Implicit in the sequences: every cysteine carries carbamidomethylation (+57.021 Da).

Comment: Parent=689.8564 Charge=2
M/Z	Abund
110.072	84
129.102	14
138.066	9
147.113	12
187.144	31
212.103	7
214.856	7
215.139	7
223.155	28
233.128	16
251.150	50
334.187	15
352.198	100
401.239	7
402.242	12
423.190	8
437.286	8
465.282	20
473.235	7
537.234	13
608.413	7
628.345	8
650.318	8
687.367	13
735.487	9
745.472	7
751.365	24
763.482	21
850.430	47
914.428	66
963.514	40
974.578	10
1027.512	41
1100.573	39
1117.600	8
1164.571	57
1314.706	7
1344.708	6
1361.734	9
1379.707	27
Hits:
#1 TLHLYTLNM(+15.99)EK (0.99)
Molecular formula: C61H99N15O19S; Theoretical neutral mass: 1377.6962 Da; Share of listed intensity explained: 81%; Bonds covered: 8 of 10; Order not fixed by the main ion series: T1-L2, M9-E10
Annotation: 110.072: imm. H, 129.102: y1-H2O, 147.113: y1, 187.144: a2, 215.139: b2, 223.155: int. LH-CO, 251.150: int. LH, 334.187: b3-H2O, 352.198: b3, 423.190: y3, 437.286: a4, 465.282: b4, 473.235: y4-CH4SO, 537.234: y4, 628.345: b5, 650.318: y5, 687.367: y6-CH4SO, 751.365: y6, 850.430: y7-CH4SO, 914.428: y7, 963.514: y8-CH4SO, 1027.512: y8, 1100.573: y9-CH4SO, 1164.571: y9

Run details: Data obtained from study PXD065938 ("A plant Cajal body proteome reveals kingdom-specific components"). The biological source of the sample is Nicotiana benthamiana. Sample details: material: leaf; extract: streptavidin-enriched biotinylated proteins; treatment: biotin labelling; method: Q Exactive HF, top7; pooled peak list. The protease used was trypsin. Fragment peaks have been charge-reduced to 1+ wherever their charge could be determined.